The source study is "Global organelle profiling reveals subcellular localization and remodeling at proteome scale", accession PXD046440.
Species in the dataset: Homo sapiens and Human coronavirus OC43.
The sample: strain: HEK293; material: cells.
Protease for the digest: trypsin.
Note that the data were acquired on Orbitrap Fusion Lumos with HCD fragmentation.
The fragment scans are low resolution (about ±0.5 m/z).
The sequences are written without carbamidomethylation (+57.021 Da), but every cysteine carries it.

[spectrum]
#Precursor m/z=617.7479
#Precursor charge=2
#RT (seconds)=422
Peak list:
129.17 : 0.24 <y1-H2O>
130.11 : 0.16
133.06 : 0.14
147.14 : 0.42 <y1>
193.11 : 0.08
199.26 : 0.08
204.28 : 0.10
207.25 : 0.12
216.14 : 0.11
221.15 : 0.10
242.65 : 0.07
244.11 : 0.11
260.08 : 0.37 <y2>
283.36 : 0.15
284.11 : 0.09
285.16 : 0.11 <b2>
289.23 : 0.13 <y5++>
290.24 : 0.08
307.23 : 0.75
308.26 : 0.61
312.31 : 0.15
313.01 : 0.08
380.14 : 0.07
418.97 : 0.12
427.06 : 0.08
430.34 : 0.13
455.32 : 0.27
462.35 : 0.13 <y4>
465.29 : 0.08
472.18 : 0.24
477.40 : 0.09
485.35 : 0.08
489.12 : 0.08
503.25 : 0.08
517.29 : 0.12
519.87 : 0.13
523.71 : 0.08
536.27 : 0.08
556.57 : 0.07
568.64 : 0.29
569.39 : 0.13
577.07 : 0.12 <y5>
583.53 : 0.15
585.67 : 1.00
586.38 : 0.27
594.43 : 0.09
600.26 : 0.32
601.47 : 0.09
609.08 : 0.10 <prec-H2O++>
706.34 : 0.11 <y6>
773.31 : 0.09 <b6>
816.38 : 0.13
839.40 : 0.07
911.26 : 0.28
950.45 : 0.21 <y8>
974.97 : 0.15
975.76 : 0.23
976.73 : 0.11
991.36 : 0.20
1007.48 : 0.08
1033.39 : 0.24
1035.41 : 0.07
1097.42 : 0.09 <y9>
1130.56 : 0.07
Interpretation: HM(+15.99)EDEDSDLK, very high
Mods: oxidation on M2
Formula: C48H75N13O23S
Calculated mass: 1233.4819 Da
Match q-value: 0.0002
Protein's organism: Homo sapiens
Precursor neutral mass: 1233.481 Da
Order taken from the database: E3-D4, S7-D8